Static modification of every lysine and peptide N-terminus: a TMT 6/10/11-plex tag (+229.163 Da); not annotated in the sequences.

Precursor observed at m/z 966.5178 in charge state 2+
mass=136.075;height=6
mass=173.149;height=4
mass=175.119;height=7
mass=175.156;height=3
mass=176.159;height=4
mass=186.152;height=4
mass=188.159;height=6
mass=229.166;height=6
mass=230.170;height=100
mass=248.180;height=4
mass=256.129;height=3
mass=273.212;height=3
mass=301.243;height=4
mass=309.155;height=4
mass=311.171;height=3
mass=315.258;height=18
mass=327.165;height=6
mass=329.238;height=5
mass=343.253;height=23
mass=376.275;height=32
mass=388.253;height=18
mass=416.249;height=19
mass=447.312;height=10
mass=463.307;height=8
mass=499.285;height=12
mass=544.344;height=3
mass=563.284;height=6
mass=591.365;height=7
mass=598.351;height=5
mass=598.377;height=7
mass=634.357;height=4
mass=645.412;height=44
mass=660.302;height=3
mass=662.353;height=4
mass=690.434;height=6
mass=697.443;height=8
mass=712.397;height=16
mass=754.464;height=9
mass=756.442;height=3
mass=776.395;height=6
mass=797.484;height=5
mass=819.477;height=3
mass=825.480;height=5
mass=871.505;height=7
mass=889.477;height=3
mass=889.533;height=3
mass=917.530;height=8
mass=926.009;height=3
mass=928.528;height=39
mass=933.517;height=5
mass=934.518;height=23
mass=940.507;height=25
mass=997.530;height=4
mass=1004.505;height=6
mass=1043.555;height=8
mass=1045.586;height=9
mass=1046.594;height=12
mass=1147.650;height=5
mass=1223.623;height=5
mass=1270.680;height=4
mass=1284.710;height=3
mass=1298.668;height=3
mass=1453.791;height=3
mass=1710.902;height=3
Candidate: WM(ox)VNIDGPEPTAK
Conf.: 99%
PTMs: oxidation on M2
Elemental formula: C81[13C]8H140N18[15N]2O25S
Mass error: -0.9 ppm
Cleavages seen: 10 of 12
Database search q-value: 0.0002
Protein match: Stretchin-Mlck, isoform R (Strn-Mlck, A1ZA73)
Location: 1528-1540
Protein's organism: Drosophila melanogaster
Neutral mass: 1931.021 Da
Peak annotations:
230.170	whole tag
645.412	y4
928.528	y7
376.275	y1
940.507	b6-CH4SO
934.518	parent-CH4SO++
416.249	b1
388.253	a1
712.397	b4-CH4SO
499.285	b2-CH4SO
447.312	y2
1043.555	y8
871.505	y6
563.284	b2
1004.505	b6
776.395	b4
825.480	b5-CH4SO
1223.623	b9-CH4SO
598.351	b3-CH4SO
997.530	b7-CH4SO
1270.680	y10
662.353	b3
634.357	a3
889.477	b5
756.442	y5-H2O

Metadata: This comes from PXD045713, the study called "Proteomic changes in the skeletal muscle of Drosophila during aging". Species sampled: Drosophila melanogaster. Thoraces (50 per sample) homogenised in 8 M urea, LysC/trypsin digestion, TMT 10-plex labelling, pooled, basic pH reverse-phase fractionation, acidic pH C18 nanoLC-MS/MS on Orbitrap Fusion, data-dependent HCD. Sample conditions: run type: fraction series; strain: w1118; material: thorax (skeletal muscle), male; mixed conditions: age 1 week and 8 weeks; fraction: 1. Digestion was done with trypsin. Fragmentation by HCD; spectra measured on Orbitrap Fusion.